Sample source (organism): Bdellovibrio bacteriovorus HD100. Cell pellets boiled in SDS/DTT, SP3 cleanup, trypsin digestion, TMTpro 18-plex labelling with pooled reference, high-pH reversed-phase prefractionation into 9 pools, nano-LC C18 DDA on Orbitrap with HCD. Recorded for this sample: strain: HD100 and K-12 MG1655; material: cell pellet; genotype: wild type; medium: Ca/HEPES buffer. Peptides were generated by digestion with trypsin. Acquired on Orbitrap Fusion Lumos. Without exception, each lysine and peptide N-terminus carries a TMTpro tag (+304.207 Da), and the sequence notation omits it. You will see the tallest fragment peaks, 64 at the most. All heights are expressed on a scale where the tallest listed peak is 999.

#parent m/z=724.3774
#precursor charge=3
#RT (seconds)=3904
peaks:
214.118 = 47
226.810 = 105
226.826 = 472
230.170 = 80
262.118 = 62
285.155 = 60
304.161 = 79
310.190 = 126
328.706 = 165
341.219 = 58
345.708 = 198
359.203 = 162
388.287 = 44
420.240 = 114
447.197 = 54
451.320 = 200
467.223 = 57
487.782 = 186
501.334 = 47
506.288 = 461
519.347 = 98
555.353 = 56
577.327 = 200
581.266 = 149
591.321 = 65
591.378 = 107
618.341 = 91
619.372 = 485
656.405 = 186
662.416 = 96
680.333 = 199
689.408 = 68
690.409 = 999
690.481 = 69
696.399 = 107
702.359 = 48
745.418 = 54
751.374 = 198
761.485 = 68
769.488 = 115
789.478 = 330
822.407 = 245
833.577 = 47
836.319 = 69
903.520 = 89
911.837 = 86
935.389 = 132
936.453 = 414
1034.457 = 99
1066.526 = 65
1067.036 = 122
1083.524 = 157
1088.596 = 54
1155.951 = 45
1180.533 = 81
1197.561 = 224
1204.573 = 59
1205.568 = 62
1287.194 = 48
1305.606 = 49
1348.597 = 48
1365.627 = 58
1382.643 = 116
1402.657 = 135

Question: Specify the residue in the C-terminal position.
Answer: Arginine, written R.

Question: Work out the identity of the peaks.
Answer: 304.161 -> y2 | 467.223 -> y3 | 581.266 -> y4 | 680.333 -> y5 | 751.374 -> y6 | 822.407 -> y7 | 936.453 -> y8 | 1083.524 -> y9 | 1197.561 -> y10 | 1382.643 -> y12 | 506.288 -> b2 | 619.372 -> b3 | 690.409 -> b4 | 789.478 -> b5 | 903.520 -> b6 | 1088.596 -> b8 | 1180.533 -> y10-NH3 | 591.378 -> a3 | 662.416 -> a4 | 761.485 -> a5 | 214.118 -> internal VN | 262.118 -> internal NF | 285.155 -> internal AVN | 447.197 -> internal NANF

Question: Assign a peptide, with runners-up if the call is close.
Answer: SNLAVNANFNAAVNYER
How sure: confident

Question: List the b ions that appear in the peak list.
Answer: b2, b3, b4, b5, b6 and b8.

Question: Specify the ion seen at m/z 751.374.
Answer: m/z: 751.374 | Ion: y6 | Description: the last 6 residues (AVNYER), charge 1+